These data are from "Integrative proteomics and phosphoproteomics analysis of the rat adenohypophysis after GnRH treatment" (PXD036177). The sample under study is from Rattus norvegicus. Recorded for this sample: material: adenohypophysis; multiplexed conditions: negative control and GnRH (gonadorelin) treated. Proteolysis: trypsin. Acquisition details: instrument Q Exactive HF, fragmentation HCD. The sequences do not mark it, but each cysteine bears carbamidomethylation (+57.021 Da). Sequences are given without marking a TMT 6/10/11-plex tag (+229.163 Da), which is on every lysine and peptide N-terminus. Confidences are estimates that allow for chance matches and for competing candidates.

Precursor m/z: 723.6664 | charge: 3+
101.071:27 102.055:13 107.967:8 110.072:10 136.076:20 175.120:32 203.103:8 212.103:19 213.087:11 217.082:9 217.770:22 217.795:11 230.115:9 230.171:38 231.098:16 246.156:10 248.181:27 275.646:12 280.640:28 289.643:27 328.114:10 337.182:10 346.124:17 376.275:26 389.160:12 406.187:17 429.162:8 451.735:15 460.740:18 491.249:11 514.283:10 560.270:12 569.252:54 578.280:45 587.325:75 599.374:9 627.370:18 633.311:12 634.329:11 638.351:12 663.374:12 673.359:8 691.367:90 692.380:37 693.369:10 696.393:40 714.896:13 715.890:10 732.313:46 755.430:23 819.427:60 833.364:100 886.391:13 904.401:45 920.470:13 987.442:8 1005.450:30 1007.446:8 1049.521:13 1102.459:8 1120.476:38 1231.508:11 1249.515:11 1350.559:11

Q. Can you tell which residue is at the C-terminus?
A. Arginine (R)

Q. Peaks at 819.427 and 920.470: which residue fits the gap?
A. The observed gap, 101.043, agrees with the residue mass of threonine (T), 101.048.

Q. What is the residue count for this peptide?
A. Peptide length = 16 residues.

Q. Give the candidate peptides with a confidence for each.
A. M(ox)NSLQTEDTATYYCAR
Confidence: 0.99

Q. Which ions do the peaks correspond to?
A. y(6)+ = 833.364 | b(4)+ = 691.367 | b(5)+ = 819.427 | y(4)+ = 569.252 | y(5)+ = 732.313 | b(3)+ = 578.280 | y(7)+ = 904.401 | y(9)+ = 1120.476 | cleaved tag = 230.171 | y(1)+ = 175.120 | y(8)+ = 1005.450 | imm Q = 101.071 | b(5)-CH4SO+ = 755.430 | imm Y = 136.076 | internal-QT-H2O = 212.103 | b(4)-CH4SO+ = 627.370 | y(3)+ = 406.187 | internal-TED = 346.124 | internal-TE = 231.098 | imm E = 102.055 | b(6)+ = 920.470 | y(7)-H2O+ = 886.391 | b(7)+ = 1049.521 | a(4)+ = 663.374 | y(3)-NH3+ = 389.160 | b(3)-H2O+ = 560.270 | y(10)+ = 1249.515 | y(11)+ = 1350.559 | b(2)+ = 491.249 | y(10)-H2O+ = 1231.508 | internal-TE-H2O = 213.087 | b(3)-CH4SO+ = 514.283 | internal-TED-H2O = 328.114 | y(2)+ = 246.156 | internal-DT = 217.082 | internal-QT = 230.115 | y(8)-H2O+ = 987.442 | internal-TE-CO = 203.103 | y(9)-H2O+ = 1102.459 | b(4)-H2O+ = 673.359

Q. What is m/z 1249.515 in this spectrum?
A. The signal at m/z 1249.515 is annotated y(10)+: the last 10 residues (EDTATYYCAR), charge 1+.

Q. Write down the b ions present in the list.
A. b2, b3, b4, b5, b6 and b7.

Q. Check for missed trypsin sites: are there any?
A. None present.